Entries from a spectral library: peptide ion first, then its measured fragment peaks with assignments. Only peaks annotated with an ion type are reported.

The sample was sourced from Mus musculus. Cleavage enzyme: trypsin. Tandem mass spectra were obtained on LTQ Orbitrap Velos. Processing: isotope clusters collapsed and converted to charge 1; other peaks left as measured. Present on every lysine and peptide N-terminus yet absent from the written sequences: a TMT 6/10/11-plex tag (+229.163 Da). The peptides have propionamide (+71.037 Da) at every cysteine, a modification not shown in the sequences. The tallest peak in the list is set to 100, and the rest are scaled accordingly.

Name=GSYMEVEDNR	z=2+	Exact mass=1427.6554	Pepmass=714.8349
102.055 : 8 = immonium E
104.053 : 3 = immonium M
112.088 : 7 = immonium R-NH3
136.075 : 3 = immonium Y
158.093 : 6 = y1-NH3
175.119 : 25 = y1
201.124 : 2 = int(EV-CO)
229.119 : 2 = int(EV)
230.171 : 25 = cleaved tag
259.197 : 3 = a1
261.093 : 3 = int(ME)
271.151 : 2 = y2-H2O
272.136 : 24 = y2-NH3
287.191 : 5 = b1
289.162 : 100 = y2
346.230 : 4 = a2
374.225 : 11 = b2
387.162 : 3 = y3-NH3
404.192 : 7 = y3
509.295 : 8 = a3
537.289 : 16 = b3
632.301 : 5 = y5
640.337 : 5 = a4
668.329 : 19 = b4
769.379 : 11 = a5
797.373 : 46 = b5
892.393 : 4 = y7
896.440 : 8 = b6
1025.485 : 4 = b7
1140.513 : 18 = b8
1142.486 : 2 = y9
1428.663 : 31 = prec
$$$$
Confidence: near certain, 99%

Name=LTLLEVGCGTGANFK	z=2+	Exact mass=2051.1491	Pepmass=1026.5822
230.171 : 100 = cleaved tag
315.261 : 17 = a1
343.255 : 38 = b1
376.277 : 27 = y1
444.303 : 43 = b2
529.394 : 18 = a3
557.389 : 38 = b3
670.472 : 28 = b4
799.511 : 42 = b5
898.573 : 30 = b6
1154.602 : 24 = y9
$$$$
Confidence: near certain, 99%

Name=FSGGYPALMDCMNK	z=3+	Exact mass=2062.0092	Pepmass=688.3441
104.053 : 22 = immonium M
230.170 : 81 = cleaved tag
376.279 : 34 = y1
490.320 : 45 = y2
578.314 : 19 = b4
621.361 : 29 = y3
741.378 : 100 = b5
795.409 : 20 = y4
909.468 : 60 = b7
1041.477 : 31 = y6
$$$$
Confidence: near certain, 99%